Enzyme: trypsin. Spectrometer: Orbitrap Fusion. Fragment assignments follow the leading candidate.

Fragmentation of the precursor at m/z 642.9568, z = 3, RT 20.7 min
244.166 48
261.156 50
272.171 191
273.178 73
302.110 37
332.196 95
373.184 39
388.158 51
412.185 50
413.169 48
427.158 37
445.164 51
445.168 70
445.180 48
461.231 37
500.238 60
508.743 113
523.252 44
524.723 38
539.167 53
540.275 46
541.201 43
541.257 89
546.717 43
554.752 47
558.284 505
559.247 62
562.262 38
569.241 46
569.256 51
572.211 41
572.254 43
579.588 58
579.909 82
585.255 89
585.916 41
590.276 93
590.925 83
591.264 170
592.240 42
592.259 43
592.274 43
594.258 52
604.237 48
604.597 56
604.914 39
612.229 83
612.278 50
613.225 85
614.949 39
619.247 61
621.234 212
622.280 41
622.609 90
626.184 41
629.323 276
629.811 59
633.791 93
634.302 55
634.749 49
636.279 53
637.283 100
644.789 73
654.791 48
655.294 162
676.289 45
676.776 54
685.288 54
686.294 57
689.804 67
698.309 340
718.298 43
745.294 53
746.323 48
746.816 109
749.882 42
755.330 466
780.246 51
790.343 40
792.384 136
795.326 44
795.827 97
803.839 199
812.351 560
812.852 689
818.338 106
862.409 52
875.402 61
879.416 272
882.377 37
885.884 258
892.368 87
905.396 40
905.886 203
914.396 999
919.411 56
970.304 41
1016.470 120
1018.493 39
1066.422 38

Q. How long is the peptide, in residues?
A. 17 residues long.

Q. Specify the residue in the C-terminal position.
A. K, lysine.

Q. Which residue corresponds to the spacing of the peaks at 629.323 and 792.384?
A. The gap comes to 163.061. The residue that fits is tyrosine (Y), residue mass 163.063.

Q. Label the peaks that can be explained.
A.
* 261.156 = y_2
* 332.196 = y_3
* 388.158 = internal YHS
* 445.164 = internal NNSE
* 461.231 = y_4
* 508.743 = y_9²⁺
* 524.723 = b_9²⁺
* 540.275 = y_5-H2O
* 541.257 = y_5-NH3
* 558.284 = y_5
* 590.276 = y_10²⁺
* 590.925 = y_15³⁺
* 591.264 = y_15³⁺ isotope
* 629.323 = y_6
* 637.283 = prec-NH3³⁺
* 654.791 = y_11²⁺
* 676.289 = b_12-H2O²⁺
* 676.776 = b_12-NH3²⁺
* 685.288 = b_12²⁺
* 689.804 = y_12-NH3²⁺
* 698.309 = y_12²⁺
* 746.323 = y_13-H2O²⁺
* 746.816 = y_13-NH3²⁺
* 755.330 = y_13²⁺
* 792.384 = y_7
* 803.839 = y_14-NH3²⁺
* 812.351 = y_14²⁺
* 812.852 = y_14²⁺ isotope
* 879.416 = y_8
* 885.884 = y_15²⁺
* 905.396 = y_16-H2O²⁺
* 905.886 = y_16-NH3²⁺
* 914.396 = y_16²⁺
* 1016.470 = y_9

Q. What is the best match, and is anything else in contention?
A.
#1 VGFNNSEYHSYAPEANK (0.99)